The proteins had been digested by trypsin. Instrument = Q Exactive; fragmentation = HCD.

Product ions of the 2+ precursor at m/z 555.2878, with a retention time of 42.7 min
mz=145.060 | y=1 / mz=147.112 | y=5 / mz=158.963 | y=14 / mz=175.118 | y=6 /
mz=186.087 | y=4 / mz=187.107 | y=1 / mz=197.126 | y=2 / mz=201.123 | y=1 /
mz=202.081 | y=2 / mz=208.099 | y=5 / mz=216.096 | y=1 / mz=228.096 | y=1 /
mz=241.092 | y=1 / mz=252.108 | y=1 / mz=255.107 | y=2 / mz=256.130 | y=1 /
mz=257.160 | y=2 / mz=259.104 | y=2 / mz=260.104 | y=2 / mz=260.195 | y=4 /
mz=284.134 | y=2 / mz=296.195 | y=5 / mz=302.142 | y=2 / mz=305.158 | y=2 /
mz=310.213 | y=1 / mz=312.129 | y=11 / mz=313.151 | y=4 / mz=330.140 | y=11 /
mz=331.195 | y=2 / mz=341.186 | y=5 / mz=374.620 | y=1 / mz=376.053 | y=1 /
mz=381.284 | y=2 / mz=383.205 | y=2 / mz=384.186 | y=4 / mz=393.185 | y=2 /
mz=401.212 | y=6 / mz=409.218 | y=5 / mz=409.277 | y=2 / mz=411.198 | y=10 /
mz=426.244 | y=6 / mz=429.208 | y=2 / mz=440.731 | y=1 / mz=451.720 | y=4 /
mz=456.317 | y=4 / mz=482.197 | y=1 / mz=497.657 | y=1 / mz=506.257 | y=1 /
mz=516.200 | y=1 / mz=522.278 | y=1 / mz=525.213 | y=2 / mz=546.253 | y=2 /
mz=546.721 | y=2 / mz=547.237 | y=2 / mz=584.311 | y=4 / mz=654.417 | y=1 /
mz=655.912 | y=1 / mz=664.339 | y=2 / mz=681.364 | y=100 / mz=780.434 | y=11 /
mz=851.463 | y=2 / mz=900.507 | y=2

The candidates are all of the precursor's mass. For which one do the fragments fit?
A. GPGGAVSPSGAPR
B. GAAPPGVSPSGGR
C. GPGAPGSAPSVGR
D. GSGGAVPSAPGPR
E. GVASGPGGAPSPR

D - GSGGAVPSAPGPR. Matched b and y ions per candidate: 2 for A, 1 for B, 1 for C, 12 for D and 2 for E.

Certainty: almost certain
Peak annotations: 175.118 y_1, 426.244 y_4, 584.311 y_6, 681.364 y_7, 341.186 y_7++, 780.434 y_8, 851.463 y_9, 145.060 b_2, 202.081 b_3, 259.104 b_4, 330.140 b_5, 429.208 b_6, 409.218 y_4-NH3, 664.339 y_7-NH3, 241.092 b_4-H2O, 312.129 b_5-H2O, 411.198 b_6-H2O, 302.142 a_5, 401.212 a_6, 186.087 int. GGA, 197.126 int. VP, 256.130 int. PSA, 313.151 int. SAPG